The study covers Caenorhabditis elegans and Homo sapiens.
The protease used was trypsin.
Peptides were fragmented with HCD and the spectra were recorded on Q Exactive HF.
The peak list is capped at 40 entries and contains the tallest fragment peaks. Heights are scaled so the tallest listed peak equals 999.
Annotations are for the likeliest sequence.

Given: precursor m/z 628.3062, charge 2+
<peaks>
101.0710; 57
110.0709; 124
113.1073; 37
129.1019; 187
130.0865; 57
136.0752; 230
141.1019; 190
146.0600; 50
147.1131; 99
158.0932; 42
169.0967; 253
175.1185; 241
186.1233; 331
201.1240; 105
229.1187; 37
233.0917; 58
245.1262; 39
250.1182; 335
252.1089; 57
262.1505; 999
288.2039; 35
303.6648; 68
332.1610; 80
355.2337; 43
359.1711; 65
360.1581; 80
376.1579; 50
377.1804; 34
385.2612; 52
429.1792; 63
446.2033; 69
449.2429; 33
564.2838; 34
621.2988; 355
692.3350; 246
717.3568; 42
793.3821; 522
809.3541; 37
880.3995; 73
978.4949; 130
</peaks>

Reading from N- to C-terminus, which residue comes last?
R, that is, arginine.

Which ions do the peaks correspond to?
{"imm(Y)": 136.0752, "internal AP-CO": 141.1019, "y1-NH3": 158.0932, "internal AP": 169.0967, "y1": 175.1185, "y2-NH3": 245.1262, "a2": 250.1182, "y2": 262.1505, "y3": 377.1804, "b3-NH3": 446.2033, "y5": 621.2988, "y6": 692.3350, "y7": 793.3821, "y8": 978.4949}

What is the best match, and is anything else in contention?
NYK[Carbamidomethyl]TAPFDSR
Confidence in the match: 0.90

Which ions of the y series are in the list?
y1, y2, y3, y5, y6, y7 and y8.

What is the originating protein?
Cytochrome c oxidase subunit 6B1 (COX6B1, P14854, Homo sapiens), residues 11 to 20.